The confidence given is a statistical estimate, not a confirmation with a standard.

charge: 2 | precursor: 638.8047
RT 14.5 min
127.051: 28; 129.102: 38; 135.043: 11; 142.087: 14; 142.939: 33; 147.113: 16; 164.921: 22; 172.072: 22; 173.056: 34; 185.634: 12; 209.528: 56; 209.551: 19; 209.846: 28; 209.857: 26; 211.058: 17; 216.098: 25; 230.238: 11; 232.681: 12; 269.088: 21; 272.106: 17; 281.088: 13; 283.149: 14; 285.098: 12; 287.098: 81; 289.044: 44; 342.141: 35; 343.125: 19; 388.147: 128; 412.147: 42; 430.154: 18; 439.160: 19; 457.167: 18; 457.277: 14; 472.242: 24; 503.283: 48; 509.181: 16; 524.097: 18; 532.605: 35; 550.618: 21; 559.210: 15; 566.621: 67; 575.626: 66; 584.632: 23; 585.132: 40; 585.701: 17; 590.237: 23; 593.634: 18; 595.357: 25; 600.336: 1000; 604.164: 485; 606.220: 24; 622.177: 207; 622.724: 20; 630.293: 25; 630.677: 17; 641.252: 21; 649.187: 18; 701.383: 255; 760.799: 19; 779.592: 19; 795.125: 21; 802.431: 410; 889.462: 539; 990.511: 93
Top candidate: DGNTSTTPPTSAK, 99%
Calculated mass: 1275.5943 Da
Precursor mass error: +0.4 ppm
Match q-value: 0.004
Neutral mass: 1275.595 Da
Residues whose order the peaks leave open: D1-G2, P9-A12
Identified fragments: 147.113 (y1); 503.283 (y5); 600.336 (y6); 701.383 (y7); 802.431 (y8); 889.462 (y9); 990.511 (y10); 173.056 (b2); 287.098 (b3); 388.147 (b4); 129.102 (y1-H2O); 269.088 (b3-H2O); 457.167 (b5-H2O); 630.293 (prec-NH3²⁺); 172.072 (internal-GN); 216.098 (internal-NT)

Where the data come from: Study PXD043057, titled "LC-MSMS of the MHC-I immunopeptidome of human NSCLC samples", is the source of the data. Origin (species): Homo sapiens. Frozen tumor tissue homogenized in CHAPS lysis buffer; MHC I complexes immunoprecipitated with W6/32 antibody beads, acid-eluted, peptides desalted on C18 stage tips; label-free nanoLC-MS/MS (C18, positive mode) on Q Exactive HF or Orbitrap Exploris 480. Sample conditions: material: lung tumor tissue; clinical group: non-small cell lung carcinoma; extract: MHC class I immunoprecipitation (W6/32), eluted peptides. Note that the peptides were measured with no protease digestion.